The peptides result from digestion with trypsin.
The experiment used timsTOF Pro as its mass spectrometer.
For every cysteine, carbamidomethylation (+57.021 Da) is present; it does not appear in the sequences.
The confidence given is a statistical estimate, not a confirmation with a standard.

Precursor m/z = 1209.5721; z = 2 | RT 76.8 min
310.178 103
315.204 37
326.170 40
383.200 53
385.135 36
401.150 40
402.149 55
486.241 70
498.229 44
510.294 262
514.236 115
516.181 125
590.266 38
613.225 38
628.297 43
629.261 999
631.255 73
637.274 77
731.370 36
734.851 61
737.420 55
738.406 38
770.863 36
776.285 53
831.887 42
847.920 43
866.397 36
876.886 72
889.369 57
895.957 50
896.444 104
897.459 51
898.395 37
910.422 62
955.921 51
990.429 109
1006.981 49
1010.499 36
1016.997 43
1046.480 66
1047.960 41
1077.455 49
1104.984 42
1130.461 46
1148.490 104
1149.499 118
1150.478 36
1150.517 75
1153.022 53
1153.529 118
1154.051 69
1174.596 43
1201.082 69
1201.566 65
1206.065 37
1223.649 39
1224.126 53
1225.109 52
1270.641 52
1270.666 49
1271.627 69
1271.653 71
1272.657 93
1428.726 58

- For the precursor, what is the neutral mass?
  Multiplying (m/z − 1.00728) by 2 gives a neutral mass of 2417.130 Da.

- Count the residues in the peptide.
  The peptide is 22 residues long.

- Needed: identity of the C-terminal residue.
  Lysine (K).

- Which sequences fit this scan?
  LPDGMDPYTSAPLYCAGVTVYK
Match confidence: very strong, 99%

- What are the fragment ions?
  310.178	y2
510.294	y4
737.420	y7
897.459	y8
1270.641	y11
1428.726	y13
1153.022	y21²⁺
326.170	b3
383.200	b4
514.236	b5
629.261	b6
889.369	b8
990.429	b9
1077.455	b10
1148.490	b11
1130.461	b11-H2O
486.241	a5
1201.082	precursor-NH3²⁺
401.150	int. PDGM
516.181	int. PDGMD
613.225	int. PDGMDP
1149.499	b11 isotope
1153.529	y21²⁺ isotope
1271.653	y11 isotope
1272.657	y11 2nd isotope